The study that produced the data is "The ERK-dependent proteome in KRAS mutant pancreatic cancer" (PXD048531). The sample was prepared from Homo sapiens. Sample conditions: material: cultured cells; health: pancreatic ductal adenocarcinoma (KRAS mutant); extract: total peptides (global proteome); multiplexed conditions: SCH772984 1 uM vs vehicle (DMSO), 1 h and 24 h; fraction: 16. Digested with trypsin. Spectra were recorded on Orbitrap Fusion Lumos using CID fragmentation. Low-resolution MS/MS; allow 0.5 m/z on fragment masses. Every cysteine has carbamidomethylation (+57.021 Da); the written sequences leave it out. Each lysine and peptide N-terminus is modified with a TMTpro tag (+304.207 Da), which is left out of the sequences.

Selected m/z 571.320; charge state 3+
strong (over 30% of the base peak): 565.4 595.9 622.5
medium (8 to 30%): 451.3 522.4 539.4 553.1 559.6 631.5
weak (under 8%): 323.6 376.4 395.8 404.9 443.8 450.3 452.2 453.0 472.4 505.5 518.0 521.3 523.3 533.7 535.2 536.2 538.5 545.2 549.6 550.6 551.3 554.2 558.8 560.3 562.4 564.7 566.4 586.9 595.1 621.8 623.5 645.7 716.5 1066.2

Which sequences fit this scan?
GPEQTSGQTAK
Match probability: 0.99

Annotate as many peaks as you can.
{"b6-H2O++": 443.8, "y1": 451.3, "y1 isotope": 452.2, "b6++": 453.0, "y2": 522.4, "y2 isotope": 523.3, "b8-H2O++": 536.2, "b8++": 545.2, "precursor-H2O+++": 565.4, "b9-H2O++": 586.9, "b9++": 595.9, "b10-H2O++": 622.5, "b10++": 631.5}

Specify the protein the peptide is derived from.
Biorientation of chromosomes in cell division protein 1-like 1 (BOD1L1, Q8NFC6), residues 2507 to 2517.

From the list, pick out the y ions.
y1 and y2.

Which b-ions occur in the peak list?
b6, b8, b9 and b10.